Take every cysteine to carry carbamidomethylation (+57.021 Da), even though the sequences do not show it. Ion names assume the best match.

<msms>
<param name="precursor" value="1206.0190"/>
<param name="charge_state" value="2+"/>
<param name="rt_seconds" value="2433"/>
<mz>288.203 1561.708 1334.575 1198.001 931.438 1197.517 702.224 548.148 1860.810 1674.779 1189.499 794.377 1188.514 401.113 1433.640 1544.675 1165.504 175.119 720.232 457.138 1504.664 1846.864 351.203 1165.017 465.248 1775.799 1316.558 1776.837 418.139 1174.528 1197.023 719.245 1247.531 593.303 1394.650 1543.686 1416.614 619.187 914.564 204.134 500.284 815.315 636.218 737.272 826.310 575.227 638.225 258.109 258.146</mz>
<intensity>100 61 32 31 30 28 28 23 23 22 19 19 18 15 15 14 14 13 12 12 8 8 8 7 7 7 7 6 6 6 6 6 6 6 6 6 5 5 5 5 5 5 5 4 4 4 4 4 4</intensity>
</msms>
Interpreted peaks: 204.13 is y2, 351.20 is y3, 465.25 is y4, 593.30 is y5, 794.38 is y7, 931.44 is y8, 1247.53 is y11, 1334.58 is y12, 1433.64 is y13, 1504.66 is y14, 1561.71 is y15, 1674.78 is y16, 1846.86 is y18, 258.11 is b2, 418.14 is b3, 636.22 is b5, 737.27 is b6, 1316.56 is y12-H2O, 1416.61 is y13-NH3, 1543.69 is y15-H2O, 1544.68 is y15-NH3, 401.11 is b3-NH3, 548.15 is b4-NH3, 619.19 is b5-NH3, 719.25 is b6-H2O, 720.23 is b6-NH3, 1197.02 is p-H2O^2, 1197.52 is p-NH3^2, 258.15 is internal AVS
Candidates, best first:
* QECM(+15.99)ATIGAVSNSDHSNQNFGK [99%]
Molecular formula: C96H151N31O38S2 | Precursor mass error: -1.8 ppm | Share of listed intensity explained: 54% | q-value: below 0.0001 | Protein match: Large ribosomal subunit protein uL2 (rplB, A1B030) | Protein's organism: Paracoccus denitrificans | Order taken from the database: Q1-E2, N12-D14, S16-N17, G21-K22

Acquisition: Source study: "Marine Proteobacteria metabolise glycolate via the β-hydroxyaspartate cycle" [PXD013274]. The sample was prepared from Paracoccus denitrificans PD1222. Mid-exponential cells in minimal medium with succinate or glycolate; SDS lysis with heat and sonication, TCEP reduction, iodoacetamide alkylation, SP3 cleanup, trypsin digestion, C18 desalting; LC-MS/MS on Q Exactive. The sample: strain: PD1222; material: cells; time: mid-exponential phase; extract: SDS lysate, tryptic peptides (SP3). The protease used was trypsin. The instrument in this experiment was Q Exactive.